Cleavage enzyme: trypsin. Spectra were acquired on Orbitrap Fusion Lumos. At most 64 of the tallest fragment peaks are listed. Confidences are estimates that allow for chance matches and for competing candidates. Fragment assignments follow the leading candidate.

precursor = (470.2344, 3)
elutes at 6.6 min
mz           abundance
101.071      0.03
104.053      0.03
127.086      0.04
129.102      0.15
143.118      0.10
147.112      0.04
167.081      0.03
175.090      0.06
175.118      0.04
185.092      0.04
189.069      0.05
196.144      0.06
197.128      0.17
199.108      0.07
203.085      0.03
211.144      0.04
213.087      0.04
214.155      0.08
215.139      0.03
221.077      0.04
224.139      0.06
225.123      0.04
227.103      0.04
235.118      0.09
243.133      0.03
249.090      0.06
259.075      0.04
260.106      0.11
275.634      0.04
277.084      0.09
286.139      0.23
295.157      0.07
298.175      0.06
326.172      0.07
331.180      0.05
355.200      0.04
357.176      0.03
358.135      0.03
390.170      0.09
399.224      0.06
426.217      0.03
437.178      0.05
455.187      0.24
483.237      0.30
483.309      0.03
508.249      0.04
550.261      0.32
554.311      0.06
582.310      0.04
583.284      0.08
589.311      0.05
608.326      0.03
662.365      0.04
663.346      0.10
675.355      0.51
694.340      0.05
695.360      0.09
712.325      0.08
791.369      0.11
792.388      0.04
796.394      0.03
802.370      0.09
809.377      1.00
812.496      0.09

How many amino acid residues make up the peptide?
Residue count: 13.

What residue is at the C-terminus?
Aspartate, i.e. D.

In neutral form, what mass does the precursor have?
1407.681 Da [(m/z − 1.00728) × 3].

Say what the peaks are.
101.071 a1
104.053 imm(M)
214.155 a2
221.077 y2
224.139 b2-H2O
225.123 b2-NH3
260.106 int(AMG)
326.172 int(VPE)
355.200 int(PEK)
358.135 y3
426.217 b4-H2O
437.178 y4-H2O
455.187 y4
483.237 y9(2+)
582.310 b6-H2O
583.284 y5
589.311 int(PEKPH)
712.325 y6
791.369 y7-H2O
809.377 y7

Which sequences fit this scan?
QLAMGVPEKPHSD, 0.99